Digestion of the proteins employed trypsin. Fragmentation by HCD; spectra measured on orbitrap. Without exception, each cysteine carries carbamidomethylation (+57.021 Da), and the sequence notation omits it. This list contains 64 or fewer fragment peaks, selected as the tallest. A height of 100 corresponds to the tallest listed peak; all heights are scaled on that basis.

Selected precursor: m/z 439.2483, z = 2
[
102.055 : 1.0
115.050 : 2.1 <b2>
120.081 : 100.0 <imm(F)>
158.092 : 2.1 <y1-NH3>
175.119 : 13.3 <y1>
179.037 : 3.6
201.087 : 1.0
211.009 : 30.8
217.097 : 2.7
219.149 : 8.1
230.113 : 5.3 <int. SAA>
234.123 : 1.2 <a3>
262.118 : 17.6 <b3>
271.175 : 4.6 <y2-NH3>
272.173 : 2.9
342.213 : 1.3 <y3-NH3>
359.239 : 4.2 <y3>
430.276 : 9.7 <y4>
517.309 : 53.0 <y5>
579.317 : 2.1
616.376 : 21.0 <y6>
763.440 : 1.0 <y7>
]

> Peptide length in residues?
Its length is 9 residues.

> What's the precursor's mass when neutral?
It comes to 876.482 Da, via (m/z − 1.00728) × 2.

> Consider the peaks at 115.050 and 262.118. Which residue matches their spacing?
The spacing of 147.068 matches phenylalanine (F), whose residue mass is 147.068.

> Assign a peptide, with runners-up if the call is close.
{"GGFVSAALR": "99%"}

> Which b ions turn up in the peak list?
b2 and b3.

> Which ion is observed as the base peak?
The m/z 120.081 peak is imm(F), meaning the immonium ion of phenylalanine.